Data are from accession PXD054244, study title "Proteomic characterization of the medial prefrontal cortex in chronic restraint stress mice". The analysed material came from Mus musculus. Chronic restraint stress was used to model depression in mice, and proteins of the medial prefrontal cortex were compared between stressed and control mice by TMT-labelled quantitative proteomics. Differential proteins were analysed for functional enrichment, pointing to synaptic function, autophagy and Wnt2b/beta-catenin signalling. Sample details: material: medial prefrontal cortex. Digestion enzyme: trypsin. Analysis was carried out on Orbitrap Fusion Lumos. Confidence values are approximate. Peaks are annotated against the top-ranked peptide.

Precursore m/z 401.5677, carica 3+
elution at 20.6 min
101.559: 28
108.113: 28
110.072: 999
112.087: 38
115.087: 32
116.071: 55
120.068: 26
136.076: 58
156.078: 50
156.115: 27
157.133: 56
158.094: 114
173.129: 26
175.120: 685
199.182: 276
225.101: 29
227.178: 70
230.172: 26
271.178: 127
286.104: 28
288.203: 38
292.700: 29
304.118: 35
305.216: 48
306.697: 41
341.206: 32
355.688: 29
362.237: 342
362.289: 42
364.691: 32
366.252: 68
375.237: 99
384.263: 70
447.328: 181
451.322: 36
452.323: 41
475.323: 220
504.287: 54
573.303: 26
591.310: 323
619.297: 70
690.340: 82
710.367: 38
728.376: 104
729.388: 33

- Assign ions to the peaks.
  175.120 -> y1, 288.203 -> y2, 375.237 -> y3, 504.287 -> y4, 591.310 -> y5, 728.376 -> y6, 364.691 -> y6^2, 362.237 -> b1, 475.323 -> b2, 306.697 -> b3^2, 158.094 -> y1-NH3, 271.178 -> y2-NH3, 573.303 -> y5-H2O, 710.367 -> y6-H2O, 355.688 -> y6-H2O^2, 341.206 -> b4-H2O^2, 447.328 -> a2, 225.101 -> int HS, 286.104 -> int SES-H2O, 304.118 -> int SES, 110.072 -> imm. H, 112.087 -> imm. R-NH3, 305.216 -> cleaved tag

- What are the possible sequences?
  [TMTpro]-GIHSESLR
Confidence in the match: confident

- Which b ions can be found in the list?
  b1, b2 and b3.